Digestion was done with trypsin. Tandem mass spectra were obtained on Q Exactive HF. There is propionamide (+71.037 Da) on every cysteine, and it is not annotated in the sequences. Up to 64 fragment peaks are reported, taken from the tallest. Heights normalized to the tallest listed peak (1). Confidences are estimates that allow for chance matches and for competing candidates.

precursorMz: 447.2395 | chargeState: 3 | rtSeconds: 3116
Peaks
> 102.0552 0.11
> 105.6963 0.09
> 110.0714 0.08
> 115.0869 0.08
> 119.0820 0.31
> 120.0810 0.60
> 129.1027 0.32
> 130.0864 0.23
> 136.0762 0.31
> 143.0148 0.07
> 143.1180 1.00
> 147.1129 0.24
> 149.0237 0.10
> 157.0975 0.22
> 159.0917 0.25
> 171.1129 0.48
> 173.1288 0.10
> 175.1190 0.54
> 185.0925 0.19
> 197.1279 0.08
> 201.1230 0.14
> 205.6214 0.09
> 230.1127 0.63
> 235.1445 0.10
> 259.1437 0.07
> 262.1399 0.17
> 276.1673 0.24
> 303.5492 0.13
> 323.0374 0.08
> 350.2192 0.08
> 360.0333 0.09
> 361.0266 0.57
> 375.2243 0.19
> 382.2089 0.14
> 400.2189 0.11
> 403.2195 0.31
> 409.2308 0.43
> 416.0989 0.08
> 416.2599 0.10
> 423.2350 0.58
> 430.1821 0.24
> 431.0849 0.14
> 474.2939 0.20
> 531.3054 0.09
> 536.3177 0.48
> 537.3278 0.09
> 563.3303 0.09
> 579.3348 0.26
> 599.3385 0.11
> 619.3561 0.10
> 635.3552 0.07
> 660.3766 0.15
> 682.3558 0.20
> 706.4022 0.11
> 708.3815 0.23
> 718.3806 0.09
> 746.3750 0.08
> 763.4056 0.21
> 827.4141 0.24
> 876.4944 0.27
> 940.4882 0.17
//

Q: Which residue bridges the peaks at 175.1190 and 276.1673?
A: The peaks are 101.0483 apart, matching threonine (T) with residue mass 101.0477.

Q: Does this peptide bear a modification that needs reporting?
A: Yes; oxidation on M8.

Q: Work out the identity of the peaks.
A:
mz,ion
175.1190,y1
276.1673,y2
423.2350,y3
536.3177,y4
827.4141,y7
940.4882,y8
171.1129,b2
400.2189,b4
259.1437,y2-NH3
619.3561,y5-CH4SO
763.4056,y7-CH4SO
876.4944,y8-CH4SO
382.2089,b4-H2O
143.1180,a2
120.0810,immonium F

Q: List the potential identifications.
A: AVTQLGSM[+15.9949]LFTR
Est. probability: 0.99

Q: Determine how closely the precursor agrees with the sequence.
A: Compared with the calculated m/z (447.2395), the error amounts to +0.1 ppm.

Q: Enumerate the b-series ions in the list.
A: b2 and b4.